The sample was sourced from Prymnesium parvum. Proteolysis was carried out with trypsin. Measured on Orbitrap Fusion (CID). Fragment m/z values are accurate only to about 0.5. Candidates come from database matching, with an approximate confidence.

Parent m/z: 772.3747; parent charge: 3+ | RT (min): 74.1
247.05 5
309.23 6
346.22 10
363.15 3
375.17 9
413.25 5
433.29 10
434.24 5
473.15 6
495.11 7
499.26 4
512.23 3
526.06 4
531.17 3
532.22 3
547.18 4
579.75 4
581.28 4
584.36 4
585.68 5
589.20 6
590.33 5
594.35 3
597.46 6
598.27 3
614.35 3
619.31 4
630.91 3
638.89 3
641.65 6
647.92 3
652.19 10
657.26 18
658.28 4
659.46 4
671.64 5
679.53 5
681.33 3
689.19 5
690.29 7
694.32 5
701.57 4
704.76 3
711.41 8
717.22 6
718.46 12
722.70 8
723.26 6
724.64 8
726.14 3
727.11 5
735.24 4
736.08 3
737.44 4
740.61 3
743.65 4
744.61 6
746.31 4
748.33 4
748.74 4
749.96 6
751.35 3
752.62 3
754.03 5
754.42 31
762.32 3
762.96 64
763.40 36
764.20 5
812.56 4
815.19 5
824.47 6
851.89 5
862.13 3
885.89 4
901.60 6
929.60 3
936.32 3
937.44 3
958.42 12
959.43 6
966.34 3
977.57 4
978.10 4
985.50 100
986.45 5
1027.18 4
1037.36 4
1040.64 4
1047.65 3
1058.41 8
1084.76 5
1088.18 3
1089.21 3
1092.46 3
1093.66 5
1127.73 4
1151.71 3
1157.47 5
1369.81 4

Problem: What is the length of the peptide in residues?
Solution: It has 23 residues.

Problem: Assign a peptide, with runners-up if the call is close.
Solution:
- DMVPAVSEEAKPVTSGDGAVPMK (confidence 99%)

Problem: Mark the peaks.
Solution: y3 at 375.17, y20^2 at 985.50, y20^3 at 657.26, b2 at 247.05, b3 at 346.22, b9 at 958.42, b11 at 1157.47, b9 isotope at 959.43

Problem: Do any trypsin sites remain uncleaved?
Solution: None present.

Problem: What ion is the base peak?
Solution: The ion y20^2 gives the peak at m/z 985.50; it corresponds to the last 20 residues (PAVSEEAKPVTSGDGAVPMK), charge 2+.